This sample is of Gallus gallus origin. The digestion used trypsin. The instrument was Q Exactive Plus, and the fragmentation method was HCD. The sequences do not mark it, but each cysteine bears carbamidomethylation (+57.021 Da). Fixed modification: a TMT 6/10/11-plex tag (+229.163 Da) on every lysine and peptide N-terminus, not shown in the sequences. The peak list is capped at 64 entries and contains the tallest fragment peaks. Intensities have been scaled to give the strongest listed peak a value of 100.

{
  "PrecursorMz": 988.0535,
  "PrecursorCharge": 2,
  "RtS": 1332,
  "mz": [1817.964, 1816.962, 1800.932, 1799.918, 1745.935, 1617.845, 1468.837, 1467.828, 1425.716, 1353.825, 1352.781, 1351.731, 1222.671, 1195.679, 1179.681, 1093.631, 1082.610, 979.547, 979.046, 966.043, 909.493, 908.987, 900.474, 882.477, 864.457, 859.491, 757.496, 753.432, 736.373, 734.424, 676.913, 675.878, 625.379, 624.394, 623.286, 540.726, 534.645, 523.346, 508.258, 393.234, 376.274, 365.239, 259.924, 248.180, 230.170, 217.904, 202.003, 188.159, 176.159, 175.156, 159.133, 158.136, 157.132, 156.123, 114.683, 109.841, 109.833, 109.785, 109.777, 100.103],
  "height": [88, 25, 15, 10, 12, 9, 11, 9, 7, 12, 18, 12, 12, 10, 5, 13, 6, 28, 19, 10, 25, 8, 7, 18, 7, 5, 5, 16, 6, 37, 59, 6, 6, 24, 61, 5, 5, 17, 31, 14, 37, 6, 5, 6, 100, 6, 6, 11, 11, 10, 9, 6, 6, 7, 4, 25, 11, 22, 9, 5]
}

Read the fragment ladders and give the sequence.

The precursor m/z of 988.0535 at charge 2+ translates to a neutral mass of 1974.092 Da.

y series, read from the C-terminus, beginning at water plus a proton (19.018):
y1 376.274: +357.256 = K(+229.16)
y2 523.346: +147.072 = F
y3 624.394: +101.048 = T
y4 753.432: +129.038 = E
y5 882.477: +129.045 = E
y ion 1467.828: +585.351 = a stretch that the mass alone does not identify
Subtracting the last y ion from MH+: 507.27 = a gap that fits D + Y, or F + M, after taking off the terminal +229.16 (order open)

b ladder (N-terminus first), start = proton (1.007):
b1 393.234: +392.227 = Y with the terminal +229.16
b2 508.258: +115.024 = tentatively D
b3 623.286: +115.028 = D
b4 736.373: +113.087 = L/I
b5 1093.631: +357.258 = K(+229.16)
b6 1222.671: +129.040 = E
b7 1351.731: +129.060 = E
From the last b ion to the whole peptide (MH+ - H2O): 605.36 = a stretch that the mass alone does not identify

Sequence with mass gaps: Y[115.024 Da]DLKEETFK. Read L as L or I.

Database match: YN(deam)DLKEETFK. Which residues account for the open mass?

Gap 115.024 -> N(deam) (115.027)
Peptide mass: 1974.092 Da (calculated).

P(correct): 0.99
Interpreted peaks: {"intact tag": 230.170, "a(1)": 365.239, "y(1)": 376.274, "b(1)": 393.234, "b(2)": 508.258, "y(2)": 523.346, "b(3)": 623.286, "y(3)": 624.394, "y(7)^2": 676.913, "y(8)^2": 734.424, "b(4)": 736.373, "y(4)": 753.432, "y(5)-H2O": 864.457, "y(5)": 882.477, "precursor-H2O^2": 979.046, "precursor-NH3^2": 979.547, "b(5)": 1093.631, "b(6)": 1222.671, "b(7)": 1351.731, "y(8)": 1467.828, "y(8) iso1": 1468.837}